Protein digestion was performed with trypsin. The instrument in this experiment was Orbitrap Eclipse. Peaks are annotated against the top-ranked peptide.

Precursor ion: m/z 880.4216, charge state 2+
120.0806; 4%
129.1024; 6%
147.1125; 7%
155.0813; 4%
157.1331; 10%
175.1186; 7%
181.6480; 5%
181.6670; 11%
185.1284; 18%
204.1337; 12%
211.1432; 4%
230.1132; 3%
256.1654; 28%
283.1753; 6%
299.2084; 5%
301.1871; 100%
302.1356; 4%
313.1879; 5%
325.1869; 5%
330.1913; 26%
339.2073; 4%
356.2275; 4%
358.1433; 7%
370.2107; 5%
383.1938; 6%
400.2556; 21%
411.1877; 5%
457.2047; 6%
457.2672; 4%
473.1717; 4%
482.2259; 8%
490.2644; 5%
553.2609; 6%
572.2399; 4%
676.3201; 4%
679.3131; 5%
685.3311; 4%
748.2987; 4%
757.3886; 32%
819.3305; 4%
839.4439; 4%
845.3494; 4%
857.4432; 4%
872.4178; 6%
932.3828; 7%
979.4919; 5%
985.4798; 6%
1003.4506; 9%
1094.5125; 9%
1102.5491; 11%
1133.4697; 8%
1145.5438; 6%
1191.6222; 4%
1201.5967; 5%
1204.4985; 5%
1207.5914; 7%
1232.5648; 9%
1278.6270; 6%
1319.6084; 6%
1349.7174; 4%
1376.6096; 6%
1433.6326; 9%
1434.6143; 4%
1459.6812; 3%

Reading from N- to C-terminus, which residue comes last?
Lysine, written K.

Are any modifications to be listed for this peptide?
Yes, it has carbamidomethylation on C9.

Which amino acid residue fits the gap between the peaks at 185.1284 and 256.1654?
For a gap of 71.0370, the match is alanine (A), with residue mass 71.0371.

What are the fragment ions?
301.1871 = y3, 757.3886 = y7, 256.1654 = b3, 400.2556 = y4, 185.1284 = b2, 204.1337 = y2, 157.1331 = a2, 1003.4506 = b11, 1433.6326 = y14, 1232.5648 = y11, 358.1433 = internal PME, 147.1125 = y1, 283.1753 = y3-H2O, 383.1938 = internal EVPG, 1319.6084 = y12, 1145.5438 = y10, 129.1024 = y1-H2O, 872.4178 = y8, 1376.6096 = y13, 473.1717 = internal DPME, 155.0813 = internal PG

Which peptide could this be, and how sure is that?
- LAAAGGSSC[Carbamidomethyl]LDPMEVPGK: firm

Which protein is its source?
Conserved protein (Rv0911, I6XA34), residues 89 to 106.

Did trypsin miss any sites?
Missed cleavages: none.

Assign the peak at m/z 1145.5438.
m/z: 1145.5438 | Ion: y10 | Description: the last 10 residues (CLDPMEVPGK), charge 1+

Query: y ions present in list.
y1, y2, y3, y4, y7, y8, y10, y11, y12, y13 and y14.